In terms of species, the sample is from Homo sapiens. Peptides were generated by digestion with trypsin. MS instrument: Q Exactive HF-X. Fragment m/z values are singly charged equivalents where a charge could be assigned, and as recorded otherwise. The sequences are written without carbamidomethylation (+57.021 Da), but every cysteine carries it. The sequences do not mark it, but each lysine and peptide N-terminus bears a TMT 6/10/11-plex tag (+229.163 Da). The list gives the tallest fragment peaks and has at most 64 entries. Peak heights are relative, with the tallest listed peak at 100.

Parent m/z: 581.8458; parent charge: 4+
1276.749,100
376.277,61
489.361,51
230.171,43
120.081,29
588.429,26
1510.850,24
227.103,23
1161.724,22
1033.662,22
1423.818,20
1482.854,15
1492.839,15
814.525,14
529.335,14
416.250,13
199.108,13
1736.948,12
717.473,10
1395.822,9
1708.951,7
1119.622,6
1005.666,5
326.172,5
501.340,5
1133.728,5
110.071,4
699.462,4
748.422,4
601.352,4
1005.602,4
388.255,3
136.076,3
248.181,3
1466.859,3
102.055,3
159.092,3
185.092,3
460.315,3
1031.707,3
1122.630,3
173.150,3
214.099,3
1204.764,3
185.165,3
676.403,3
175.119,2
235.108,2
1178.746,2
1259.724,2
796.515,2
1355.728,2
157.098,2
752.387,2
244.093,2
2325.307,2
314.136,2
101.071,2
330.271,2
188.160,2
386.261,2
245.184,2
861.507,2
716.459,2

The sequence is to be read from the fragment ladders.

Precursor m/z 581.8458 at 4+ works out to 2323.354 Da neutral mass.

y ions read from the C-terminal end; the starting point is water plus a proton (19.018):
y1 376.277: +357.259 = K(+229.16)
y2 489.361: +113.084 = L/I
y3 588.429: +99.068 = V
y4 717.473: +129.044 = E
y5 814.525: +97.052 = P
MH+ minus the last y ion: 1509.84 = a gap that this step does not resolve

b-ion ladder, read starting at the N-terminus, from a single proton (1.007):
b1 416.250: +415.243 = W with the terminal +229.16
b2 529.335: +113.085 = L/I
b3 676.403: +147.068 = F
b4 1033.662: +357.259 = K(+229.16)
b5 1161.724: +128.062 = Q
b6 1276.749: +115.025 = D
b7 1423.818: +147.069 = F
b8 1510.850: +87.032 = S
b10 1736.948: +226.098 = a gap that may be E + P (this step gives no order)
Going from the last b ion to the whole peptide (MH+ minus water): 569.40 = a gap that this step does not resolve

The matched peptide reads WIFKQDFSPEVLK and has a calculated mass of 2323.355 Da. The steps do not tell L from I, so the letters chosen there are not shown by the ladders.

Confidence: 0.99
Fragment assignments:
- immonium Q, 101.07
- immonium E, 102.06
- immonium F, 120.08
- SP-CO internal, 157.10
- immonium W, 159.09
- SP internal, 185.09
- PE-CO internal, 199.11
- PE internal, 227.10
- cleaved tag, 230.17
- FS internal, 235.11
- QD internal, 244.09
- y2²⁺, 245.18
- SPE internal, 314.14
- PEV internal, 326.17
- y1, 376.28
- a1, 388.26
- b1, 416.25
- y2, 489.36
- a2, 501.34
- b2, 529.34
- y3, 588.43
- KQD internal, 601.35
- b3, 676.40
- y4-H2O, 699.46
- y4, 717.47
- FKQD internal, 748.42
- y5-H2O, 796.52
- y5, 814.53
- a4, 1005.67
- b4, 1033.66
- a5, 1133.73
- b5, 1161.72
- b6-NH3, 1259.72
- b6, 1276.75
- a7, 1395.82
- b7, 1423.82
- a8, 1482.85
- b8-H2O, 1492.84
- b8, 1510.85
- a10, 1708.95
- b10, 1736.95